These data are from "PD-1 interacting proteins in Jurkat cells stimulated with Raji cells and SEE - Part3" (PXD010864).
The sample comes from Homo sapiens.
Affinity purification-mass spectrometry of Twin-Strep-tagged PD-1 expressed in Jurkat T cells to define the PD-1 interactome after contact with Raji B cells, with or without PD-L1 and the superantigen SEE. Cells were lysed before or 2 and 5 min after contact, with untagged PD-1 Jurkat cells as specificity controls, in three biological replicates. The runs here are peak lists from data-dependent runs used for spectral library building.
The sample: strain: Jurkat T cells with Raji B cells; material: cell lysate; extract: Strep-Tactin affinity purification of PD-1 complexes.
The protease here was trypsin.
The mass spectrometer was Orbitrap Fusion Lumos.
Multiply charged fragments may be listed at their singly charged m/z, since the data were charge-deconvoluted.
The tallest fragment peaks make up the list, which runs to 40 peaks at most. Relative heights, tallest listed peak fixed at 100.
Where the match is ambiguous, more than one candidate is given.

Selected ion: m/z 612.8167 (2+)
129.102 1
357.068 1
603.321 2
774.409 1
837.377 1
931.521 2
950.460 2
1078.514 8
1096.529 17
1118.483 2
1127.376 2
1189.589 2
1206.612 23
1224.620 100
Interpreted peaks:
b7	837.377
b8	950.460
b9	1078.514
y1-H2O	129.102
p	1224.620
Candidates, best first:
* VKVNKDDIQK + a calcium ion in place of two protons (+37.947 Da) (site open) (confidence 0.40)
Precursor neutral mass: 1223.619 Da